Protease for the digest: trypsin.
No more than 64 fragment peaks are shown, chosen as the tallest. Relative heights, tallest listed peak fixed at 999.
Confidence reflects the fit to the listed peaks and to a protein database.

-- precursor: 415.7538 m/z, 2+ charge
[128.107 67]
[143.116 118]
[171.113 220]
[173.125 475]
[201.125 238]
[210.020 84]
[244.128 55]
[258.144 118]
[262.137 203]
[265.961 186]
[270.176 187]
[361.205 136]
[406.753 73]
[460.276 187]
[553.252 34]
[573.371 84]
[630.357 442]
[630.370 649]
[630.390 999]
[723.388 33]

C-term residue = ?
Lysine, i.e. K.

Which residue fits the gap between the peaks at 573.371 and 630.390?
A difference of 57.019 is observed; it matches glycine (G), residue mass 57.021.

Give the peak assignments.
y2 +DK = 262.14, y3 +V = 361.21, y4 +V = 460.28, y5 +I = 573.37, y6 +G = 630.39, b2 +SI = 201.13, b3 +G = 258.14, y2-H2O = 244.13, a2 = 173.13, parent-H2O++ = 406.75, IG-CO internal = 143.12, IG internal = 171.11

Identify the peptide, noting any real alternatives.
  SIGIVVDK (99%)